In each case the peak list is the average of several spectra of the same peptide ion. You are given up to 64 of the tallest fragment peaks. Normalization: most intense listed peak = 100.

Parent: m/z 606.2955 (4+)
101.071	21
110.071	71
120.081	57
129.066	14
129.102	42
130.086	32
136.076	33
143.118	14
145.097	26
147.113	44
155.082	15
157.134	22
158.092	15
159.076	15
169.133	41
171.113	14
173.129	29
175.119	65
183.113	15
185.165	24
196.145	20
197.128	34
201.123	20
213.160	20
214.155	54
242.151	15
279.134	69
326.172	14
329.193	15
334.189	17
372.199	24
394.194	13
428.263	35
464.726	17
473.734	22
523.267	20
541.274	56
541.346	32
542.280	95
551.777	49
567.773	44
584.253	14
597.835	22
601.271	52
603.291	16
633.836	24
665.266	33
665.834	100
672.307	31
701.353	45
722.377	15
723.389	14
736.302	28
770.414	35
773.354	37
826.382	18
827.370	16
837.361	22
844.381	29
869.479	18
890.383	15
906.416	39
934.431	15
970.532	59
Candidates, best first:
1. PVHQM[Oxidation]LHSVGLDALATANDM[Oxidation]NR	99%
Modified residues: oxidation on M5 and oxidation on M20
Molecular formula: C100H164N32O34S2
Monoisotopic mass: 2421.1529 Da
Cleavages seen: 12 of 21
From protein: Sulfite reductase [NADPH] hemoprotein beta-component (cysI, P17846)
Protein's organism: Escherichia coli
Stretches of unproven order: P1-V2, Q4-L6, H7-S8, L11-D12, L14-A15, N18-N21
Fragment annotation:
* 101.071 = imm Q
* 110.071 = imm H
* 158.092 = y(1)-NH3+
* 169.133 = a(2)+
* 175.119 = y(1)+
* 197.128 = b(2)+
* 334.189 = b(3)+
* 372.199 = y(3)-CH4SO+
* 464.726 = b(8)-H2O++
* 473.734 = b(8)++
* 523.267 = b(9)++
* 551.777 = b(10)++
* 601.271 = y(5)-CH4SO+
* 665.266 = y(5)+
* 665.834 = b(12)++
* 672.307 = y(6)-CH4SO+
* 701.353 = b(13)++
* 722.377 = b(6)+
* 736.302 = y(6)+
* 773.354 = y(7)-CH4SO+
* 837.361 = y(7)+
* 844.381 = y(8)-CH4SO+
* 890.383 = y(8)-H2O+

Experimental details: Source organism: Escherichia coli. The technique used to fragment the peptides was HCD.